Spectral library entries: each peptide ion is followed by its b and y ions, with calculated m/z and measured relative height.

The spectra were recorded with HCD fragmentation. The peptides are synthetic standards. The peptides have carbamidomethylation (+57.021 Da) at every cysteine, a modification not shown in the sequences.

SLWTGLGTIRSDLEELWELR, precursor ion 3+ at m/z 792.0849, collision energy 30
175.119 (67) = y1, 201.123 (156) = b2, 288.203 (105) = y2,
387.203 (83) = b3, 417.246 (22) = y3, 488.250 (33) = b4,
545.272 (19) = b5, 603.325 (89) = y4, 716.409 (68) = y5,
779.915 (72) = y12++, 830.439 (81) = y13++, 845.452 (63) = y6,
858.949 (521) = y14++, 915.491 (163) = y15++, 944.002 (1000) = y16++,
974.494 (30) = y7, 994.526 (985) = y17++, 1087.566 (663) = y18++,
1087.578 (663) = y8

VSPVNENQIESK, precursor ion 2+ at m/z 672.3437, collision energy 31
147.113 (92) = y1, 187.108 (100) = b2, 234.145 (158) = y2,
284.160 (41) = b3, 363.187 (82) = y3, 476.271 (51) = y4,
579.293 (1000) = y10++, 604.330 (22) = y5, 622.810 (135) = y11++,
718.373 (91) = y6, 847.416 (91) = y7, 961.458 (442) = y8,
1060.527 (107) = y9, 1157.580 (146) = y10, 1244.612 (15) = y11

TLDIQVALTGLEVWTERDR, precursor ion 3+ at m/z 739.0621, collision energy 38
175.119 (434) = y1, 215.139 (492) = b2, 290.146 (51) = y2,
330.166 (1000) = b3, 431.712 (22) = y6++, 443.250 (58) = b4,
446.247 (56) = y3, 481.246 (129) = y7++, 545.767 (32) = y8++,
571.309 (51) = b5, 602.309 (65) = y9++, 630.820 (134) = y10++,
676.337 (28) = y5, 681.344 (241) = y11++, 737.886 (283) = y12++,
773.405 (863) = y13++, 822.939 (717) = y14++, 862.417 (48) = y6,
886.968 (648) = y15++, 943.510 (324) = y16++, 961.485 (53) = y7,
1001.024 (490) = y17++, 1260.633 (39) = y10, 1361.681 (35) = y11,
1474.765 (22) = y12

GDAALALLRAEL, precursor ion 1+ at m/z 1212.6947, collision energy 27
315.130 (10) = b4, 428.214 (15) = b5, 488.283 (16) = y4,
499.251 (44) = b6, 601.367 (14) = y5, 612.335 (68) = b7,
725.419 (37) = b8, 785.488 (8) = y7, 881.520 (96) = b9,
898.572 (13) = y8, 952.557 (23) = b10, 969.609 (11) = y9,
1040.646 (1000) = y10, 1081.600 (170) = b11

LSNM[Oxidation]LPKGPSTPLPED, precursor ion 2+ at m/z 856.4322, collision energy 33
134.045 (5) = y1, 201.123 (7) = b2, 263.087 (68) = y2,
315.166 (32) = b3, 360.140 (1000) = y3, 462.202 (90) = b4,
473.224 (21) = y4, 477.758 (3) = b9++, 570.277 (51) = y5,
571.797 (5) = b11++, 575.286 (45) = b5, 620.324 (8) = b12++,
671.325 (9) = y6, 672.339 (11) = b6, 676.866 (5) = b13++,
725.392 (5) = b14++, 800.433 (10) = b7, 855.409 (4) = y8,
857.455 (21) = b8, 912.431 (14) = y9, 954.508 (4) = b9,
1040.526 (5) = y10, 1041.540 (6) = b10, 1137.579 (80) = y11,
1142.587 (37) = b11, 1239.640 (8) = b12, 1250.663 (13) = y12,
1352.724 (86) = b13

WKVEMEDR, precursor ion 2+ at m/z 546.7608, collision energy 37
175.119 (286) = y1, 290.146 (171) = y2, 315.182 (68) = b2,
414.250 (71) = b3, 419.188 (39) = y3, 453.721 (89) = y7++,
550.229 (209) = y4, 679.272 (392) = y5, 778.340 (1000) = y6,
906.435 (152) = y7

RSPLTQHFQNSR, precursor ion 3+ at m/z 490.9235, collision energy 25
171.100 (11) = b3++, 175.119 (44) = y1, 244.140 (28) = b2,
262.151 (30) = y2, 278.166 (42) = b5++, 326.164 (48) = y5++,
342.195 (11) = b6++, 376.194 (94) = y3, 394.694 (526) = y6++,
410.725 (637) = b7++, 454.277 (212) = b4, 458.723 (36) = y7++,
484.259 (343) = b8++, 504.252 (608) = y4, 509.247 (60) = y8++,
548.288 (102) = b9++, 555.325 (195) = b5, 605.310 (55) = b10++,
614.315 (80) = y10++, 648.826 (47) = b11++, 651.321 (1000) = y5,
657.831 (116) = y11++, 683.383 (701) = b6, 788.380 (368) = y6,
820.442 (77) = b7, 916.438 (21) = y7

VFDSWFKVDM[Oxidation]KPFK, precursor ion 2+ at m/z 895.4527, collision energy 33
147.113 (173) = y1, 247.144 (244) = b2, 294.181 (163) = y2,
362.171 (208) = b3, 391.234 (1000) = y3, 449.203 (193) = b4,
519.329 (87) = y4, 635.282 (151) = b5, 666.364 (215) = y5,
714.871 (165) = y11++, 772.384 (84) = y12++, 781.391 (217) = y6,
845.919 (92) = y13++, 880.460 (254) = y7, 910.446 (77) = b7,
1008.555 (237) = y8, 1009.514 (310) = b8, 1124.541 (110) = b9,
1155.623 (335) = y9, 1399.672 (64) = b11

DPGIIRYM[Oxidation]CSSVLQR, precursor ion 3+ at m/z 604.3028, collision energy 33
175.119 (205) = y1, 213.087 (349) = b2, 270.108 (524) = b3,
303.178 (59) = y2, 383.193 (104) = b4, 416.262 (69) = y3,
515.330 (72) = y4, 580.265 (21) = y9++, 602.362 (180) = y5,
658.316 (203) = y10++, 689.394 (123) = y6, 714.858 (1000) = y11++,
771.400 (244) = y12++, 799.911 (861) = y13++, 818.895 (21) = b14++,
848.437 (30) = y14++, 849.425 (143) = y7, 962.476 (22) = b8,
1159.523 (24) = y9

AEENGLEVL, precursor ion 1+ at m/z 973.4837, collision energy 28
132.102 (56) = y1, 201.087 (317) = b2, 231.170 (106) = y2,
330.130 (278) = b3, 360.213 (71) = y3, 444.173 (224) = b4,
473.297 (40) = y4, 501.194 (508) = b5, 614.278 (714) = b6,
644.361 (47) = y6, 743.321 (1000) = b7, 773.404 (89) = y7,
842.389 (540) = b8

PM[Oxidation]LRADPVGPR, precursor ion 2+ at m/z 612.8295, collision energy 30
175.119 (38) = y1, 245.095 (8) = b2, 272.172 (7) = y2,
329.193 (14) = y3, 490.785 (19) = y9++, 525.314 (1000) = y5,
640.341 (9) = y6, 700.345 (549) = b6, 711.378 (18) = y7,
896.466 (24) = b8, 953.487 (13) = b9

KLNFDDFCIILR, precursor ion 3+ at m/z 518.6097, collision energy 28
175.119 (121) = y1, 201.147 (40) = y3++, 242.186 (27) = b2,
257.689 (59) = y4++, 288.203 (260) = y2, 309.666 (11) = b5++,
337.705 (155) = y5++, 356.229 (38) = b3, 367.179 (25) = b6++,
401.287 (906) = y3, 411.239 (50) = y6++, 440.714 (53) = b7++,
503.298 (39) = b4, 514.371 (1000) = y4, 520.729 (36) = b8++,
577.271 (6) = b9++, 618.325 (60) = b5, 674.402 (518) = y5,
733.352 (620) = b6, 821.470 (25) = y6, 880.420 (340) = b7,
936.497 (16) = y7, 1040.451 (156) = b8, 1153.535 (40) = b9